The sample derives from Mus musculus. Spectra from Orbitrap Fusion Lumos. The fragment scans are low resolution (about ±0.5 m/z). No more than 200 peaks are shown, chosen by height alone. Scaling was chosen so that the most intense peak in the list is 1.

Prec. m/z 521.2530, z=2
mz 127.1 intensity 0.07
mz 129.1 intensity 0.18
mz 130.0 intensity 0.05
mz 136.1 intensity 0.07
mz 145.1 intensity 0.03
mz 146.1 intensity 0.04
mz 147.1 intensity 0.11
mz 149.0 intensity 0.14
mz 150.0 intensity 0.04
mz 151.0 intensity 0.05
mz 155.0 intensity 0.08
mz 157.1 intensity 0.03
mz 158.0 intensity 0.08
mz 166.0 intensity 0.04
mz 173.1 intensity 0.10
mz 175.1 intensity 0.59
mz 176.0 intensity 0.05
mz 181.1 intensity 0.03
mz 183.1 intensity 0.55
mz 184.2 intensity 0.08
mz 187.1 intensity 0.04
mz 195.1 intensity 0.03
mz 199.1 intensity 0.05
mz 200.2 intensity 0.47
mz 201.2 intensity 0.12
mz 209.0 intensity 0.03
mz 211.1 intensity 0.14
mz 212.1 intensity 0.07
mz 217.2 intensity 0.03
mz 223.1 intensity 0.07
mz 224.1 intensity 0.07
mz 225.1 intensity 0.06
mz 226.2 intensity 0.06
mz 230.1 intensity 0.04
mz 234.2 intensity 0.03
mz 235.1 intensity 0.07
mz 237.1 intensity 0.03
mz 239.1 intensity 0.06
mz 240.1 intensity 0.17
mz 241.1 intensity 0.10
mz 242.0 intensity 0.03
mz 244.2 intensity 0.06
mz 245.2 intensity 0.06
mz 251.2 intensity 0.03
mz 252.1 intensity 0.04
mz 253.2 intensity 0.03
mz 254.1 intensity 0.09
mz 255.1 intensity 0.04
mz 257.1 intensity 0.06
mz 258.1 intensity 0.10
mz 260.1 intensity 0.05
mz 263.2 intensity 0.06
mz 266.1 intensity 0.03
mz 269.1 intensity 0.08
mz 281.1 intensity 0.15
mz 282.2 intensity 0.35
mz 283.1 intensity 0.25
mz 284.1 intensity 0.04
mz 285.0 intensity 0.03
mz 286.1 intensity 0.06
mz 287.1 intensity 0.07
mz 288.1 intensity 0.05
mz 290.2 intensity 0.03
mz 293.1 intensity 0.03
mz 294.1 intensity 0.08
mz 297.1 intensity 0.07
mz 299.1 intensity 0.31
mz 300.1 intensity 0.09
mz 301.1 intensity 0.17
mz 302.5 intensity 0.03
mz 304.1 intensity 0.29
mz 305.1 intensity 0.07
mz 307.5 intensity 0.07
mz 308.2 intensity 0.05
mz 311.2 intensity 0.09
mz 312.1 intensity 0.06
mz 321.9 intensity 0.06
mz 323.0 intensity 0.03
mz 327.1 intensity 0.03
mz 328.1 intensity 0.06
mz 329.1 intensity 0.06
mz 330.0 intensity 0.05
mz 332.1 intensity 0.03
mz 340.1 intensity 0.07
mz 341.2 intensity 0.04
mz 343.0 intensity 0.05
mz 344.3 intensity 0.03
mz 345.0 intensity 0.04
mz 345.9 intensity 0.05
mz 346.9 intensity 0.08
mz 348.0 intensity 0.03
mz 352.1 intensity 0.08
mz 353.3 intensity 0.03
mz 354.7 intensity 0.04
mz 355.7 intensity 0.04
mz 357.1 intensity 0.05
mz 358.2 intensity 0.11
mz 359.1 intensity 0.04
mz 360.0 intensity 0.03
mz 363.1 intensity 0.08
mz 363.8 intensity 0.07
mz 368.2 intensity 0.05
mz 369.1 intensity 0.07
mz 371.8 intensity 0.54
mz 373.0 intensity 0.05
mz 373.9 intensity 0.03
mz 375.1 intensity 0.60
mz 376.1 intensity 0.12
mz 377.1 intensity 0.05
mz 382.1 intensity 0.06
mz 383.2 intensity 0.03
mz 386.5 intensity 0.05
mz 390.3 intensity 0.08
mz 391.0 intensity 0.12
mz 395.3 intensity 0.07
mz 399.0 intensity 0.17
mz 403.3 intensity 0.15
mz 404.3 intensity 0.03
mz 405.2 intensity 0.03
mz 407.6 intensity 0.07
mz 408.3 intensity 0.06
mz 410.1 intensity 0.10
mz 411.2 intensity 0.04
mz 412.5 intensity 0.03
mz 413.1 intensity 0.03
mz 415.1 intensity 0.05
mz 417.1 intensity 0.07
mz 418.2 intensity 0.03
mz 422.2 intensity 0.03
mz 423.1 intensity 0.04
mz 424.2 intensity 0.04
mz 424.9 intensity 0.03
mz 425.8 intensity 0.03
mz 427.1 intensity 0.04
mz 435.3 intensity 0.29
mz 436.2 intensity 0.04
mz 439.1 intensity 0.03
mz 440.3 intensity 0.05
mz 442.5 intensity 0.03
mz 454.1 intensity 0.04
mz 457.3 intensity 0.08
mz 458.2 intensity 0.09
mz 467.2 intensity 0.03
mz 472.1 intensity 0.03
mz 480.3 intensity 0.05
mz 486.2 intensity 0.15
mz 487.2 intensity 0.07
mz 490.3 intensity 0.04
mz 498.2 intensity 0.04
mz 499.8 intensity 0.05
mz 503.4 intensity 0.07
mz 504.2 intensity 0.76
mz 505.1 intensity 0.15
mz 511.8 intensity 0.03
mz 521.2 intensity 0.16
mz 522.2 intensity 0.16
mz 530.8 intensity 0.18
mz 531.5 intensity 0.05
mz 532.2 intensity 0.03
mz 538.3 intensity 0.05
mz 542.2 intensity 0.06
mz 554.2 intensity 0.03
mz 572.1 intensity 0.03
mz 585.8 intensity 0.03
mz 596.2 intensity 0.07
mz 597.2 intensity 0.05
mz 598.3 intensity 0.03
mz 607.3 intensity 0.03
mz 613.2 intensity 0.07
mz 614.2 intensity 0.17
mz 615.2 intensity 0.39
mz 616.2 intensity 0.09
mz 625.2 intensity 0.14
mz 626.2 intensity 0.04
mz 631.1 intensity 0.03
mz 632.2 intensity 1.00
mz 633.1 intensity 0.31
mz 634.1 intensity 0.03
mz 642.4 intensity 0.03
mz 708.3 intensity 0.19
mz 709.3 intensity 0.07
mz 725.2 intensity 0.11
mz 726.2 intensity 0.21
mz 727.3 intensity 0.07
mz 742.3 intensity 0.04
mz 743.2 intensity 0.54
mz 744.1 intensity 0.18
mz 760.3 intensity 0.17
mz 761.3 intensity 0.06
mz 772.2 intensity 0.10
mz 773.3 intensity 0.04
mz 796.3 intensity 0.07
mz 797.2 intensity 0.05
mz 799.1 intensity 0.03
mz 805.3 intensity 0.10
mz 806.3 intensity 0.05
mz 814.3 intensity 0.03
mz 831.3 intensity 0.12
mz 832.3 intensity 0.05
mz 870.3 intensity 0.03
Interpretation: (-nh3)-QVAQQEAER [99%]
Modified residues: ammonia loss on the N-terminus; Chemical formula: C42H68N14O17; Monoisotopic mass: 1040.4887 Da; Error: +2.6 ppm; Explained intensity: 33%; From protein: Prohibitin 1 (Phb1, P67778); Protein positions: 187-195; Species: Mus musculus; Residues whose order the peaks leave open: Q1-V2
Labelled peaks:
  175.1 y1
  183.1 a2
  211.1 b2
  254.1 a3
  282.2 b3
  304.1 y2
  358.2 y3-NH3
  359.1 y3-NH3 13C
  375.1 y3
  376.1 y3 13C
  410.1 b4
  411.2 b4 13C
  486.2 y4-H2O
  504.2 y4
  505.1 y4 13C
  538.3 b5
  615.2 y5-NH3
  616.2 y5-NH3 13C
  632.2 y5
  633.1 y5 13C
  760.3 y6
  761.3 y6 13C
  831.3 y7
  832.3 y7 13C